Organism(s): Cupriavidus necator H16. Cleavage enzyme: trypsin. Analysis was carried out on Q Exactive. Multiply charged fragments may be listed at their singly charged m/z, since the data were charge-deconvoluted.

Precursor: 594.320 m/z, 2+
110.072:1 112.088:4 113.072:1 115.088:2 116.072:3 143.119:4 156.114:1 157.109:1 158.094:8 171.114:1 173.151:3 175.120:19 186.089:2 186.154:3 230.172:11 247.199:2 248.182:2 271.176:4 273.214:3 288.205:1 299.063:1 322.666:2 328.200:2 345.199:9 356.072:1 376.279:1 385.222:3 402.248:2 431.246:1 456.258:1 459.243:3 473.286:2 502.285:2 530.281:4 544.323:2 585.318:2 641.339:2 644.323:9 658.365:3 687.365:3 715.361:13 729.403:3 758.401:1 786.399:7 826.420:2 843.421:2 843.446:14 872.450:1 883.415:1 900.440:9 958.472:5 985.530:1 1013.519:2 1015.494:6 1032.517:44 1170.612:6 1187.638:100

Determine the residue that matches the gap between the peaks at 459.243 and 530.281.
It works out to 71.038, which fits alanine (A) (residue mass 71.037).

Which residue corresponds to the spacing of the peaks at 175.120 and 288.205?
The gap amounts to 113.085; the matching residue is leucine or isoleucine (L/I) at residue mass 113.084.

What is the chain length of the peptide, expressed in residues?
10 residues in total.

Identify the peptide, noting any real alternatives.
[+229.1629]-DNANAAGGLR (prob. 99%)

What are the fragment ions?
y1	175.120
y2	288.205
y4	402.248
y5	473.286
y6	544.323
y7	658.365
y8	729.403
y9	843.446
b1	345.199
b2	459.243
b3	530.281
b4	644.323
b5	715.361
b6	786.399
b7	843.421
b8	900.440
b9	1013.519
y1-H2O	157.109
y1-NH3	158.094
y2-NH3	271.176
y3-NH3	328.200
y4-NH3	385.222
y5-NH3	456.258
y7-NH3	641.339
y9-NH3	826.420
b8-NH3	883.415
a2	431.246
a3	502.285
a5	687.365
a6	758.401
a8	872.450
a9	985.530
prec-H2O++	585.318
prec	1187.638
int. AGG	186.089
immonium R-NH3	112.088
cleaved tag	230.172

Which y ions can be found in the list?
y1, y2, y4, y5, y6, y7, y8 and y9.

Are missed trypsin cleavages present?
None.

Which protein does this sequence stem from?
Xaa-Pro aminopeptidase (pepQ, Q0KEB5), residues 458 to 467.

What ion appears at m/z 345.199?
m/z 345.199 is identified as b1, representing the first residue (D), charge 1+.